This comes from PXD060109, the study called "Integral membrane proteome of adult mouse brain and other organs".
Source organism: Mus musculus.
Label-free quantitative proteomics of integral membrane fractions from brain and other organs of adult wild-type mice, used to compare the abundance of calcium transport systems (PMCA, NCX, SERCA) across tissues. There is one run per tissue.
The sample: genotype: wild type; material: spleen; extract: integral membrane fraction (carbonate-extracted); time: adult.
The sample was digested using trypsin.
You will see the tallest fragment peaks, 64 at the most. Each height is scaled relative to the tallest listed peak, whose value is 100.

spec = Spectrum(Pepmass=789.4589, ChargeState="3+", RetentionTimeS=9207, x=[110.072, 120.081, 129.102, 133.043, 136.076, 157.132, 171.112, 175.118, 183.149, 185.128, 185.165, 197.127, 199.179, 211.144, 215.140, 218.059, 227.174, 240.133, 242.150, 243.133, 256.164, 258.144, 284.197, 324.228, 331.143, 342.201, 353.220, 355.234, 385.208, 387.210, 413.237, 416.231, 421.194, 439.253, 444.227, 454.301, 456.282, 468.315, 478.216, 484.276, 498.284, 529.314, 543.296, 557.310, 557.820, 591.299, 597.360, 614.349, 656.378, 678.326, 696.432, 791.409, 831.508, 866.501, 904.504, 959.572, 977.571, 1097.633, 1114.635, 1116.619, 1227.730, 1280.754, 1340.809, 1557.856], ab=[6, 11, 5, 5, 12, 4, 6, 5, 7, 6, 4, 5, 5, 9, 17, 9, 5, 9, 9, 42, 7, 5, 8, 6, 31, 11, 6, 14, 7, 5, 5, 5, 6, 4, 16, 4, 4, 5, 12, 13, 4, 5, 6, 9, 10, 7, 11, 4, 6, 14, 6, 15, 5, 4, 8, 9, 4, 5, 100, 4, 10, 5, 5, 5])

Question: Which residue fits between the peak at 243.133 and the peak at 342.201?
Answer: The spacing comes out at 99.068. That corresponds to valine (V), residue mass 99.068.

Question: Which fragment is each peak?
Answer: Imm-H 110.072, Imm-C(cam) 133.043, int(AL-CO) 157.132, int(VA) 171.112, int(IP-CO) 183.149, int(AL) 185.128, int(LI-CO) 199.179, int(IP) 211.144, a2 215.140, int(GC[Carbamidomethyl]) 218.059, int(LI) 227.174, int(SIG-H2O) 240.133, int(VAA) 242.150, b2 243.133, int(AAL) 256.164, int(SIG) 258.144, int(ALV) 284.197, int(LIP) 324.228, int(LGC[Carbamidomethyl]) 331.143, b3 342.201, int(VAAL) 355.234, y7-H2O²⁺ 387.210, b4 413.237, y3 421.194, int(LGC[Carbamidomethyl]L) 444.227, a5 456.282, y4 478.216, b5 484.276, y10²⁺ 557.820, y5 591.299, b6 597.360, y6 678.326, b7 696.432, y7 791.409, y8 904.504, y18²⁺ 977.571, b21-NH3²⁺ 1097.633, y10 1114.635, y11 1227.730, y12 1340.809, y14 1557.856

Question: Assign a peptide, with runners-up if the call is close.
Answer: LEVAALVLGC[Carbamidomethyl]LIPLILSIGHQH
Confidence: near certain

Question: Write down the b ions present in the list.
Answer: b2, b3, b4, b5, b6 and b7.